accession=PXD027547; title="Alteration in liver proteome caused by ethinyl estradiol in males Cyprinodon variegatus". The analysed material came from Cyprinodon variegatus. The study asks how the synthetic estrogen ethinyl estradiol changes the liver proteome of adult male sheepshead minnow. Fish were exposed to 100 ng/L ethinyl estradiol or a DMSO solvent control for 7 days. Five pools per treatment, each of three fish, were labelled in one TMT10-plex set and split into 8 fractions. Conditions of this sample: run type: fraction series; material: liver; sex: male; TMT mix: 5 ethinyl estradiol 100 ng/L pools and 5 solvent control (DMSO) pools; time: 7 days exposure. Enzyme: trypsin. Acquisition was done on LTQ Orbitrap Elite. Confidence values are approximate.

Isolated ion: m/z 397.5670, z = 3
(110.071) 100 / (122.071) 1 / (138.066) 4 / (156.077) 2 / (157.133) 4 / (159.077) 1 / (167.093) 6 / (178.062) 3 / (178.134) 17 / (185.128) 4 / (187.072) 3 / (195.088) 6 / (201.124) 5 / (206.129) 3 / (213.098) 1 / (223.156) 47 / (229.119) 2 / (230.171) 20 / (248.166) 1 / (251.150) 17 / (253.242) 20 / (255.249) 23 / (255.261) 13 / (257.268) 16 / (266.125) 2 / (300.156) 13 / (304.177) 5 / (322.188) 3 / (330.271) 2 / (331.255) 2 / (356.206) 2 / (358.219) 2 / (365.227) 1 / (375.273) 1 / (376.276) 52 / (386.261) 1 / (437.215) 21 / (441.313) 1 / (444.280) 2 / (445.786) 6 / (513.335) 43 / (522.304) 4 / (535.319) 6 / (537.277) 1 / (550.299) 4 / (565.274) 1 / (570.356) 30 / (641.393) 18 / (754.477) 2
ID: HIADLAGHK[+229.1629] (confidence 0.99)
Modified residues: a TMT 6/10/11-plex tag on K9
Chemical formula: C50[13C]4H88N15[15N]O14
Monoisotopic mass: 1189.6770 Da
Precursor error: +1.8 ppm
Cleavages seen: 7 of 8
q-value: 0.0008
Precursor neutral mass: 1189.679 Da
Order not shown by the fragments: H1-I2
Peak identities:
| m/z | ion |
|---|---|
| 110.071 | imm H |
| 157.133 | int(IA-28) |
| 159.077 | int(AD-28) |
| 167.093 | int(GH-28) |
| 185.128 | int(IA) |
| 187.072 | int(AD) |
| 195.088 | int(GH) |
| 201.124 | int(DL-28) |
| 223.156 | a2 |
| 229.119 | int(DL) |
| 230.171 | tag ion |
| 251.150 | b2 |
| 266.125 | int(AGH) |
| 300.156 | int(IAD) |
| 304.177 | b3-18 |
| 322.188 | b3 |
| 376.276 | y1 |
| 437.215 | b4 |
| 513.335 | y2 |
| 522.304 | a5 |
| 550.299 | b5 |
| 570.356 | y3 |
| 641.393 | y4 |
| 754.477 | y5 |